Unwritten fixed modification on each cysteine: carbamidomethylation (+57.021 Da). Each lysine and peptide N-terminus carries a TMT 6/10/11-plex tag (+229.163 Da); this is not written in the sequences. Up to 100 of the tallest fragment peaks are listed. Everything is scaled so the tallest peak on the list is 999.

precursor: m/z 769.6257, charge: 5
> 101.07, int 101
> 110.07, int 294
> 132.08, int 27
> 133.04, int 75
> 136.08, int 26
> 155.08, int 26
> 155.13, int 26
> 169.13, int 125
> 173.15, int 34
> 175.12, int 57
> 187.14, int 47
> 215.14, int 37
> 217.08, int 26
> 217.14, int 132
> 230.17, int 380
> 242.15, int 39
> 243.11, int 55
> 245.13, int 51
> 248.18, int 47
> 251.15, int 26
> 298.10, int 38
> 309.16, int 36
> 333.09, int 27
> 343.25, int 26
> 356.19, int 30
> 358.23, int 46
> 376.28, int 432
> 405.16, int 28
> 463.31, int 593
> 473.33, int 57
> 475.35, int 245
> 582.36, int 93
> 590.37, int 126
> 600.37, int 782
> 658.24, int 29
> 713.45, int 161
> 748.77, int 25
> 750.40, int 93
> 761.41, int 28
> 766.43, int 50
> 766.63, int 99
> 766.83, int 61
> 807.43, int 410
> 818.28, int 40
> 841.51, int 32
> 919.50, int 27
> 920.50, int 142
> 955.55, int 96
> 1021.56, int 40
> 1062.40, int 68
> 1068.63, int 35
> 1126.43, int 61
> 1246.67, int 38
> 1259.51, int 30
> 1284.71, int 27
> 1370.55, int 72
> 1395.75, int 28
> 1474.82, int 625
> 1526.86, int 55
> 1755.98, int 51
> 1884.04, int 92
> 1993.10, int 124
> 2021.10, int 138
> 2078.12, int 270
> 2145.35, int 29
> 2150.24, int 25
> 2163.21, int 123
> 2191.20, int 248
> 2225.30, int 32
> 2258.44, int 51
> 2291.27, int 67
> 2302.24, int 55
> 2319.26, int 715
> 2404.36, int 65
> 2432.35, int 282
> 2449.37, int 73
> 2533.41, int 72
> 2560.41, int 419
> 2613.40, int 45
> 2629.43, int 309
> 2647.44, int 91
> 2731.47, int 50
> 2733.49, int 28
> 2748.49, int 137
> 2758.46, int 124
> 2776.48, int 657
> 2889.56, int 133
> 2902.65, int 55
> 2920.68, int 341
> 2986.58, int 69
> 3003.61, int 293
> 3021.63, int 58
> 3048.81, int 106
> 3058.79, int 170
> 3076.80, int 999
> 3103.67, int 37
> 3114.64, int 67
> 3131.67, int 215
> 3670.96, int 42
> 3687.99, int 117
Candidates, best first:
- QLQQQREEKEQHGLQLQSEINQLHSK (confident, 99%)
Elemental formula: C156[13C]12H278N47[15N]3O52 | Calculated mass: 3843.0960 Da | Mass error: -1.0 ppm | Protein: Early endosome antigen 1 (EEA1, Q15075) | Protein's organism: Homo sapiens
Marked peaks:
101.07 Q immonium
110.07 H immonium
217.08 internal SE
230.17 intact tag
242.15 internal LQ
243.11 internal NQ
251.15 internal LH
356.19 internal INQ
358.23 b1
376.28 y1
463.31 y2
582.36 y3-H2O
600.37 y3
713.45 y4
841.51 y5
955.55 y6
1068.63 y7
1284.71 y9
1395.75 y10-NH3
1755.98 b10
1884.04 b11
1993.10 a12
2021.10 b12
2078.12 b13
2163.21 a14
2191.20 b14
2291.27 a15
2302.24 b15-NH3
2319.26 b15
2404.36 a16
2432.35 b16
2560.41 b17
2629.43 b18-H2O
2647.44 b18
2748.49 a19
2758.46 b19-H2O
2776.48 b19
2889.56 b20
2986.58 b21-NH3
3003.61 b21
3103.67 a22
3114.64 b22-NH3
3131.67 b22

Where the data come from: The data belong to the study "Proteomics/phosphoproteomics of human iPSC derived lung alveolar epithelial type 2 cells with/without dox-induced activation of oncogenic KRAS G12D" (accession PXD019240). Sampled organism(s): Homo sapiens. The digestion used trypsin. Instrument for these spectra: Q Exactive HF-X. The software merged each recognised isotope cluster into one peak at charge 1.